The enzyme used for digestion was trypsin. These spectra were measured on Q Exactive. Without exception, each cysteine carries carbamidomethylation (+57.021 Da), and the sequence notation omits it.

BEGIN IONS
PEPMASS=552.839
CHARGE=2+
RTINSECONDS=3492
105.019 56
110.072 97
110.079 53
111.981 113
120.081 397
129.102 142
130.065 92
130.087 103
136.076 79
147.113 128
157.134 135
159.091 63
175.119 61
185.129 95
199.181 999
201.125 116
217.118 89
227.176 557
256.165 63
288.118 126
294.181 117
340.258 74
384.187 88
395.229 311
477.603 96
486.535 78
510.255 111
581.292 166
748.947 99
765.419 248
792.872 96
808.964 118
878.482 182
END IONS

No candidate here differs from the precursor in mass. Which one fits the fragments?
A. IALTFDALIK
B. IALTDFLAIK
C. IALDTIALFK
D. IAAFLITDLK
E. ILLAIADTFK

E fits best. Counting the matched b and y ions gives 2 for A, 2 for B, 3 for C, 3 for D and 8 for E.

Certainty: 0.99
Peak annotations: 120.081 is imm F, 129.102 is y1-18, 130.087 is y1-17, 147.113 is y1, 157.134 is int. LA-28, 185.129 is int. LA, 199.181 is a2, 227.176 is b2, 256.165 is int. AIA, 288.118 is int. ADT, 294.181 is y2, 340.258 is b3, 395.229 is y3, 510.255 is y4, 581.292 is y5, 765.419 is y7